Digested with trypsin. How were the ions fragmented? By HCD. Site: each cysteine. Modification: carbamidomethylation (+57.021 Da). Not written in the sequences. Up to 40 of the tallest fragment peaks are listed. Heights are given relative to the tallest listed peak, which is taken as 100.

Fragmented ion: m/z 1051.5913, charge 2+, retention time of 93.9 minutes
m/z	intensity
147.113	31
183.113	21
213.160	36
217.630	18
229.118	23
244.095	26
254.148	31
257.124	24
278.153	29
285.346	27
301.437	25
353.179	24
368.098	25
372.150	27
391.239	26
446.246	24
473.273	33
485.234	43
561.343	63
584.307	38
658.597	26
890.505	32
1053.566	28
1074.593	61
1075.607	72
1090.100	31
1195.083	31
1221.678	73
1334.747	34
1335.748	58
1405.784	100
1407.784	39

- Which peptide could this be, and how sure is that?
  VLDQQIALFGQTVQGLLMK, secure

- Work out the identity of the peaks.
  y13 = 1405.784, y11 = 1221.678, y5 = 561.343, y10 = 1074.593, int(LDQQ) = 485.234, b5 = 584.307, b2 = 213.160, y12 = 1334.747, y1 = 147.113, y2 = 278.153, int(DQQ) = 372.150, int(DQ) = 244.095, y3 = 391.239, int(QQ) = 257.124, int(LD) = 229.118